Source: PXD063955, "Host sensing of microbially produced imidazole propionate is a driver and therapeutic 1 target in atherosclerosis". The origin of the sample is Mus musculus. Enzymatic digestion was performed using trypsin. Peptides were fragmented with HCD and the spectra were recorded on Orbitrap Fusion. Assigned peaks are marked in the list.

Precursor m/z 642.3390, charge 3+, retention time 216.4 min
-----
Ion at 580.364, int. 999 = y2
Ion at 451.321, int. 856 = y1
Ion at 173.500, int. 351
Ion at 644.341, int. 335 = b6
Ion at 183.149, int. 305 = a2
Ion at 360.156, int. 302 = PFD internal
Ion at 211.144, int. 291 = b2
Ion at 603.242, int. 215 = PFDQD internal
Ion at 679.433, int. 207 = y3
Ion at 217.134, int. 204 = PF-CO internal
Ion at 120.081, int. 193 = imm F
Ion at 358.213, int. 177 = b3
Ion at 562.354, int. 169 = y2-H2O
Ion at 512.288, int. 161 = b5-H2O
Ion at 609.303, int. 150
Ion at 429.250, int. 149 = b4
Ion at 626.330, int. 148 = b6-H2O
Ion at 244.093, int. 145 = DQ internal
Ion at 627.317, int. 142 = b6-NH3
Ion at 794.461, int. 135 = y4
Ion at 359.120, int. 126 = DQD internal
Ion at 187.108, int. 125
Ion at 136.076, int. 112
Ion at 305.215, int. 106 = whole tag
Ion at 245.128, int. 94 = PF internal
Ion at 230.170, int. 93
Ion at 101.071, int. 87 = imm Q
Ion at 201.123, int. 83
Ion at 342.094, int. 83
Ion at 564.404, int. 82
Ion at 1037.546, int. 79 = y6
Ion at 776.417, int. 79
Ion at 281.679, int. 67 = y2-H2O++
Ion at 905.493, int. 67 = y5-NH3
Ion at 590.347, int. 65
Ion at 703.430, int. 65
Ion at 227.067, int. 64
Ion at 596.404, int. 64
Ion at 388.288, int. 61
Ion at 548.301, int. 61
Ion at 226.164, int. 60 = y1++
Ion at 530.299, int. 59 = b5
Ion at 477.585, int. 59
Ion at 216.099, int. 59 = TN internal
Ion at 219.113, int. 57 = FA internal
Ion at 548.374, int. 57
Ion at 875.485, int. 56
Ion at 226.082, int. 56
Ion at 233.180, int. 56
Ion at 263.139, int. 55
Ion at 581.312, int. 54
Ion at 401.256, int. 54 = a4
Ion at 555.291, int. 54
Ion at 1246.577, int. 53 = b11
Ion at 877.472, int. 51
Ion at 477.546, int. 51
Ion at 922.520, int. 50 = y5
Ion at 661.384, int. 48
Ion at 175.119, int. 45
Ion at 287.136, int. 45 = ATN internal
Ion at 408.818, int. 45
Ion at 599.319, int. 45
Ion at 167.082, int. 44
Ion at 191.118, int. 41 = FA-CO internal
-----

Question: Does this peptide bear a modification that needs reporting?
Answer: Yes, this peptide carries a TMTpro tag on K14.

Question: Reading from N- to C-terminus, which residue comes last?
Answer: Lysine [K].

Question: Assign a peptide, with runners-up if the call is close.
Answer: PLFATNPFDQDVEK(+304.21) (prob. 99%)

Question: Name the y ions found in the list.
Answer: y1, y2, y3, y4, y5 and y6.